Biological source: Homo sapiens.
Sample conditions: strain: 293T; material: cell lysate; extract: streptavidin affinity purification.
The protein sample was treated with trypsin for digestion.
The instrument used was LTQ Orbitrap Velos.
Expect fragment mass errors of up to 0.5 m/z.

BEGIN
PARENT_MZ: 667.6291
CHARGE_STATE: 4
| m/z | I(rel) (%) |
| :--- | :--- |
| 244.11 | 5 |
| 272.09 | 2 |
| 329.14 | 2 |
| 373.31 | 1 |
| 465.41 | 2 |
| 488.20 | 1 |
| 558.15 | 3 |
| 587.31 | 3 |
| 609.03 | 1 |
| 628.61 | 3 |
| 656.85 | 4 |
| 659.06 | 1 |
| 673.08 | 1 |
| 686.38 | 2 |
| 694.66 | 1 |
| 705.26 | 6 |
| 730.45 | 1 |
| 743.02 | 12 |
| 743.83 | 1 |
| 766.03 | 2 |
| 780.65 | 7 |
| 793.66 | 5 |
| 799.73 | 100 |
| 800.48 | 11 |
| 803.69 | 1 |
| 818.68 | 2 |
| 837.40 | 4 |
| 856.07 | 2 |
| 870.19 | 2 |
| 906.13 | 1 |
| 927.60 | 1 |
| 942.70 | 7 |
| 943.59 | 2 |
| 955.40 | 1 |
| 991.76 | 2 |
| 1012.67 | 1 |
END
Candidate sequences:
  (cam)-TIGILTKPDLVDKGTEDKVVDVVR (confidence 0.50)
  TIGILTK(cam)PDLVDKGTEDKVVDVVR (confidence 0.15)
  another sequence or form (confidence 0.35)
The site of the modification is ambiguous.
Measured neutral mass: 2666.487 Da
Peak labels for the leading candidate: 244.11 a2, 272.09 b2, 558.15 y15+++, 587.31 y5, 628.61 y17+++, 686.38 y6, 705.26 y19+++, 743.02 y20+++, 780.65 y21+++, 799.73 y22+++, 837.40 y23+++, 942.70 y17++